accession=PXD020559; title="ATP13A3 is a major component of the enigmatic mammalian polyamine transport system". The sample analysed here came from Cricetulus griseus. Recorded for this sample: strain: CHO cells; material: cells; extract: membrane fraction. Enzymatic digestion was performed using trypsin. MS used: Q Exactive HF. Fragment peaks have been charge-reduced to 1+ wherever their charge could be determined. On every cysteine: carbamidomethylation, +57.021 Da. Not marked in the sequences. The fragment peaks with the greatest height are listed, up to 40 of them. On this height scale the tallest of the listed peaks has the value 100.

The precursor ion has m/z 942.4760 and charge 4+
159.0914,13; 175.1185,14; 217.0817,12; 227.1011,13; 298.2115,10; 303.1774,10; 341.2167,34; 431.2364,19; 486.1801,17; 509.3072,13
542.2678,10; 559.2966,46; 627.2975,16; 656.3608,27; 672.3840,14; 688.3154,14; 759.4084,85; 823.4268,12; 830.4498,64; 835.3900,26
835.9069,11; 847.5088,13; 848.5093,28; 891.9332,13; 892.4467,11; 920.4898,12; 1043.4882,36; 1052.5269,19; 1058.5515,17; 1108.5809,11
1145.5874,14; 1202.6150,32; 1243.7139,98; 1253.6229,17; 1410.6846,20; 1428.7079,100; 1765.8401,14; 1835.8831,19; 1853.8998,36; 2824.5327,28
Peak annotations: 159.0914 (immonium W) | 175.1185 (y1+) | 217.0817 (b2+) | 227.1011 (int PE) | 298.2115 (int LAL) | 303.1774 (y2+) | 431.2364 (y3+) | 486.1801 (int PEGSD) | 542.2678 (y4-NH3+) | 559.2966 (y4+) | 627.2975 (int PLTDAE) | 672.3840 (y5+) | 759.4084 (y6+) | 830.4498 (y7+) | 835.3900 (b15++) | 835.9069 (y16-NH3++) | 891.9332 (b16++) | 892.4467 (y17-NH3++) | 1043.4882 (b9+) | 1058.5515 (y9+) | 1145.5874 (y10+) | 1202.6150 (y11+) | 1253.6229 (b11+) | 1410.6846 (y13-H2O+) | 1428.7079 (y13+) | 1765.8401 (b16-NH3+) | 1835.8831 (b17-H2O+) | 1853.8998 (b17+)
Suggested sequence: SEAWADNRLPLTDAELALIATSPEGSDLASLQQQR, probability 99%
Mods: none
Calculated monoisotopic mass: 3765.8810 Da
Precursor error: -1.6 ppm
Explained intensity: 70%
Bonds covered: 17 of 34
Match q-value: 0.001
Neutral mass: 3765.875 Da
Stretches of unproven order: S1-E2, A3-L9, P10-L11, T12-E15, L18-S22, P23-E24, D27-L28